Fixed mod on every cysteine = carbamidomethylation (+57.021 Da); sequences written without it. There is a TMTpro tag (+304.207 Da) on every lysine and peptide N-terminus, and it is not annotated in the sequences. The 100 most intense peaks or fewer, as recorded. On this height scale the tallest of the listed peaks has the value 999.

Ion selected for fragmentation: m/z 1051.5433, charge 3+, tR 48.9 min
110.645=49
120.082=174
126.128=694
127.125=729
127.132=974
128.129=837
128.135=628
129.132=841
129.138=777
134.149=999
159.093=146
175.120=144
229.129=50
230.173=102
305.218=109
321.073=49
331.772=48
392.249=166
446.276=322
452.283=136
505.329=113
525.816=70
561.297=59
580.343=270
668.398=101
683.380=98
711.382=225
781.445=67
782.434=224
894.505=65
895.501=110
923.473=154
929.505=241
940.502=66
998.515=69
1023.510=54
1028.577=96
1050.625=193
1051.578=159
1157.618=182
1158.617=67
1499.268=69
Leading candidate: SLYGGFVEWQMGEQADGKDSIAR
Estimated probability: 0.99
Matched intensity: 82%
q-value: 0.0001
From protein: Diphosphomevalonate decarboxylase (Mvd, Q99JF5)
Location: 163-185
Protein's organism: Mus musculus
Order taken from the database: W9-D16, G17-K18, S20-A22
Ions assigned:
m/z 134.149: reporter
m/z 127.132: reporter
m/z 129.132: reporter
m/z 128.129: reporter
m/z 129.138: reporter
m/z 127.125: reporter
m/z 126.128: reporter
m/z 128.135: reporter
m/z 446.276: y4
m/z 929.505: b6
m/z 782.434: b5
m/z 1157.618: b8
m/z 120.082: F immonium
m/z 392.249: b1
m/z 159.093: W immonium
m/z 175.120: y1
m/z 505.329: b2
m/z 305.218: whole tag
m/z 668.398: b3
m/z 1028.577: b7
m/z 525.816: y7^2+
m/z 998.515: y15^2+
m/z 1158.617: b8 isotope
m/z 561.297: y5
m/z 229.129: y2-NH3

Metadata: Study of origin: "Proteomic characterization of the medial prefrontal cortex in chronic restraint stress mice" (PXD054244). The sample material stems from Mus musculus. Experimental condition: material: medial prefrontal cortex. For digestion, trypsin was used. Instrument | Orbitrap Fusion Lumos.